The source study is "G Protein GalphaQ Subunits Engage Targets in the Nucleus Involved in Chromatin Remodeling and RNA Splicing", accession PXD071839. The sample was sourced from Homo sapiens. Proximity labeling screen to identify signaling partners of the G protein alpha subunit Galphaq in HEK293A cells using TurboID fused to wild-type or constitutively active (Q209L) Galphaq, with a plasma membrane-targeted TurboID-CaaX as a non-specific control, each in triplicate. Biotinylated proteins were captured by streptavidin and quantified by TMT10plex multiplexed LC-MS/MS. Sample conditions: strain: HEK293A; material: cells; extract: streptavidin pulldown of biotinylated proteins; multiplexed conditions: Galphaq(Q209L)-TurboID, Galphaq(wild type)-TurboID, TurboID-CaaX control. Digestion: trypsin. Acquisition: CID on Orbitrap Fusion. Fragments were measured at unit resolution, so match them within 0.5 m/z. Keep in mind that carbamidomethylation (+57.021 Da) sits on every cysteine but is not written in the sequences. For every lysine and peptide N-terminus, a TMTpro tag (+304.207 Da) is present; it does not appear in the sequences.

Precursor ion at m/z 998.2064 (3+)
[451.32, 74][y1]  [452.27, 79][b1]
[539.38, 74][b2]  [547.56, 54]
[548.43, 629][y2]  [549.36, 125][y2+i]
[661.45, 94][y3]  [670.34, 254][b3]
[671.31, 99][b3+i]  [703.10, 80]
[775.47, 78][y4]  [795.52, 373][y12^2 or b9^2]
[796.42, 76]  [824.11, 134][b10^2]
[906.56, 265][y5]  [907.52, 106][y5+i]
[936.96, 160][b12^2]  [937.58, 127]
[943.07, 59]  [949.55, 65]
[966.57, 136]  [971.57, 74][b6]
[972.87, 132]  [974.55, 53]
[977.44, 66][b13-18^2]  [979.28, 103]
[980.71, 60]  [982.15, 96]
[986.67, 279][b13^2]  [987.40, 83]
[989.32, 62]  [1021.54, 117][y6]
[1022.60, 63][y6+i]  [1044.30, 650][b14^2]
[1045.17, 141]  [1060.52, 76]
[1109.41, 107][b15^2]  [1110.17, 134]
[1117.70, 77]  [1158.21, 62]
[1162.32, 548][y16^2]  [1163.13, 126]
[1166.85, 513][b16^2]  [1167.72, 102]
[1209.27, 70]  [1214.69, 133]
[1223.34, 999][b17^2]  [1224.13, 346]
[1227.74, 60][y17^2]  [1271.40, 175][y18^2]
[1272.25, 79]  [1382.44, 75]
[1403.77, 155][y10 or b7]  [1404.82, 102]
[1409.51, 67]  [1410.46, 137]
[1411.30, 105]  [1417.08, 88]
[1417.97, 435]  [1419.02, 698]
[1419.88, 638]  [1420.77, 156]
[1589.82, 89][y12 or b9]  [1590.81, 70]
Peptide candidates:
1. FSMPGFKGEGPEVDMNLPK 99%
Formula: C117[13C]21H217N25[15N]6O37S2 | Backbone bonds with an ion: 12 of 18 | Protein match: Neuroblast differentiation-associated protein AHNAK (AHNAK, Q09666) | Taxon: Homo sapiens | Residues whose order the peaks leave open: P4-F6, K7-G10, P11-E12